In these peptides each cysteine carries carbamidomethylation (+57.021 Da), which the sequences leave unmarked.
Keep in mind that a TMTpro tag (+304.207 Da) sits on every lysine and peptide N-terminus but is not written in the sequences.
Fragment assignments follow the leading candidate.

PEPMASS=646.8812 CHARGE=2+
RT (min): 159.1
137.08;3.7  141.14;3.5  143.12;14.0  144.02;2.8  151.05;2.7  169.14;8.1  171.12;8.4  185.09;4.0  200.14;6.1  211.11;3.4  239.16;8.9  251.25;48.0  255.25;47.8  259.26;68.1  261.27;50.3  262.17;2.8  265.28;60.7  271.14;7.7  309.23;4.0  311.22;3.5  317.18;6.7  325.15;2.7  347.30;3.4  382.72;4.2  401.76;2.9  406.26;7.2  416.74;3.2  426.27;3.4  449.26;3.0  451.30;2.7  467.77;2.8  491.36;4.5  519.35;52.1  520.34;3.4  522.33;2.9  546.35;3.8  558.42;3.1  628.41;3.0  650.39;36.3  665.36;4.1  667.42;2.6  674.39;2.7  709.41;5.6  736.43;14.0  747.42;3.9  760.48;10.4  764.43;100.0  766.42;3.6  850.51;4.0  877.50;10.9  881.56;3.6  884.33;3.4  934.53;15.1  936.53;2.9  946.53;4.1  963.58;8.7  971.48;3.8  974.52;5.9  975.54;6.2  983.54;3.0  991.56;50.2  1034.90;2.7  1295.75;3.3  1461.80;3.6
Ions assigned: 406.26 b1 +T, 519.35 b2 +L, 650.39 b3 +M, 764.43 b4 +N, 877.50 b5 +L, 934.53 b6 +G, 991.56 b7 +G, 974.52 b7-NH3, 736.43 a4
Candidates:
#1 TLMNLGGLAV - 99%
Mods: only the fixed ones
Molecular formula: C51[13C]7H102N12[15N]2O16S
Theoretical neutral mass: 1291.7494 Da
Precursor error: -1.2 ppm
Stretches of unproven order: L8-V10

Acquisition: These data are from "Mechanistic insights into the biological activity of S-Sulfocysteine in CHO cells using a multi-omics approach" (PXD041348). Derived from Cricetulus griseus. Experimental condition: run type: fraction series; strain: CHO-K1 GS; material: cells; extract: tryptic peptides, high pH reversed-phase fraction; fraction: fraction 4. Digestion protease: trypsin. Source instrument: timsTOF Pro.